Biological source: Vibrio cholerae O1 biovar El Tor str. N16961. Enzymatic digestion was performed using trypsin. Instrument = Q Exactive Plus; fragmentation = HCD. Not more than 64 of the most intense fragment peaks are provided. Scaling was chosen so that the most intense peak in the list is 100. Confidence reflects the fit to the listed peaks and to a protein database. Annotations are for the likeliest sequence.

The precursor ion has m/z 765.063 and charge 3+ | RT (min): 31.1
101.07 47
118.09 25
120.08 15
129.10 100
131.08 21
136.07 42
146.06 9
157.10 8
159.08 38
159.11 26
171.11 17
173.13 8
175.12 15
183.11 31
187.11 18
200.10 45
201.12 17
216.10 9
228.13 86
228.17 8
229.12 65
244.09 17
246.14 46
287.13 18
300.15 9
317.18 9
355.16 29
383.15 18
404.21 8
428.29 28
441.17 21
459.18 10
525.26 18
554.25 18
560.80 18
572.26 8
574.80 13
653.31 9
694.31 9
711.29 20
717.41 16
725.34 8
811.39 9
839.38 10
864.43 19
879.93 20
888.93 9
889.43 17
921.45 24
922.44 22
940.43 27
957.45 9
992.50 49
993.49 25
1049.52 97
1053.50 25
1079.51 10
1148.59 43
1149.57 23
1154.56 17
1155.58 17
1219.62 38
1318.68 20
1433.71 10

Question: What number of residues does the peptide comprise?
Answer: Its length is 23 residues.

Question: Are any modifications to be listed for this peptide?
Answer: Yes, this peptide has oxidation on M8.

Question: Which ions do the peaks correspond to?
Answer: y1+ 118.09, y2+ 246.14, y3+ 317.18, y4+ 404.21, b2+ 228.17, b4+ 428.29, b7+ 717.41, b8+ 864.43, b9+ 921.45, b10+ 992.50, b11+ 1049.52, b11++ 525.26, b12+ 1148.59, b12++ 574.80, b13+ 1219.62, b14+ 1318.68, b15+ 1433.71, b18++ 888.93, y2-H2O+ 228.13, y2-NH3+ 229.12, y3-NH3+ 300.15, y9-H2O+ 957.45, b18-H2O++ 879.93, int. SAQ 287.13, int. DQNT 459.18, imm. Q 101.07, b18++ isotope 889.43

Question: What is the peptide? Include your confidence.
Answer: KVSISTTM[Oxidation]GAGVAVDQNTLSAQV (very strong, 99%)